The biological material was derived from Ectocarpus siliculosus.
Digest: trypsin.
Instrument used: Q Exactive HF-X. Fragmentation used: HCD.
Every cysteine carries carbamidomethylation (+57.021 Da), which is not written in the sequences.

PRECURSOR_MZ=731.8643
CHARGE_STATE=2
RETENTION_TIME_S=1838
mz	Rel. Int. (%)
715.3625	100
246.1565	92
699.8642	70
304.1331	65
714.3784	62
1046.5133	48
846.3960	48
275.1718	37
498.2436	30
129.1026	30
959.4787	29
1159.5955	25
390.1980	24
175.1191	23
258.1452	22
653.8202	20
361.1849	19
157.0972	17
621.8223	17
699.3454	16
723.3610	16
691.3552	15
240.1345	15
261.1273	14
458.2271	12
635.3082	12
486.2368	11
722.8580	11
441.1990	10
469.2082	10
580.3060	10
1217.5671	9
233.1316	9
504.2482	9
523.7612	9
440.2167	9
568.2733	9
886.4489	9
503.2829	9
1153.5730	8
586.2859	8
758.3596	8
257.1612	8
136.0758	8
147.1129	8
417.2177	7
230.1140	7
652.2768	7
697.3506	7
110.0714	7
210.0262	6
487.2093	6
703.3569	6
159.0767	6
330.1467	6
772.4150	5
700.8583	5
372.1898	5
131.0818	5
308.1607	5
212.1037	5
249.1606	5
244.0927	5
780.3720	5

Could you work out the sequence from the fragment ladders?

The precursor has m/z 731.8643 and charge 2+, which gives a neutral mass of 1461.714 Da.

y ions: C-terminus first, starting mass water plus a proton (19.018):
y1 175.1191: +156.1013 = R
y2 246.1565: +71.0374 = A
y3 361.1849: +115.0284 = D
y4 498.2436: +137.0587 = H
y5 635.3082: +137.0646 = H
y7 846.3960: +211.0878 = possibly N + P
y8 959.4787: +113.0827 = L/I
y9 1046.5133: +87.0346 = S
y10 1159.5955: +113.0822 = L/I
Last y -> MH+ (whole peptide): 303.13 = possibly M(+15.99) + R

Starting from a proton (1.007), the b series reads from the N-terminus:
b 157.0972: +156.0899 = possibly R, or G + V
b 304.1331: +147.0359 = M(+15.99)
b 417.2177: +113.0846 = L/I
b 504.2482: +87.0305 = S
b 1217.5671: +713.3189 = an unresolved gap
End of the b ladder to MH+ - H2O: 227.14 = possibly A + R, or K + V, or L/I + N, or Q + V

Combined: [156.0899]M(+15.99)LSL[211.0878]HHDAR. These steps give only the mass of each gap. Any L could be I.

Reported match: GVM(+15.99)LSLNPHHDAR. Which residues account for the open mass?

- GV: calculated 156.090, observed 156.0899
- NP: calculated 211.096, observed 211.0878
Peptide mass: 1461.715 Da (calculated).

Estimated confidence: 99%
Fragment annotation: 246.16 y2 | 699.86 parent-CH4SO^2 | 304.13 b3 | 1046.51 y9 | 846.40 y7 | 498.24 y4 | 129.10 a2 | 959.48 y8 | 1159.60 y10 | 175.12 y1 | 653.82 y11^2 | 361.18 y3 | 157.10 b2 | 621.82 y11-CH4SO^2 | 723.36 parent-NH3^2 | 240.13 b3-CH4SO | 261.13 int(M(+15.99)L) | 635.31 y5 | 486.24 b5-H2O | 722.86 parent-H2O^2 | 580.31 y10^2 | 1217.57 b11 | 233.13 int(M(+15.99)L-CO) | 504.25 b5 | 523.76 y9^2 | 1153.57 b11-CH4SO | 417.22 b4 | 110.07 H immonium | 487.21 int(PHHD) | 703.36 y12^2 | 212.10 int(NP)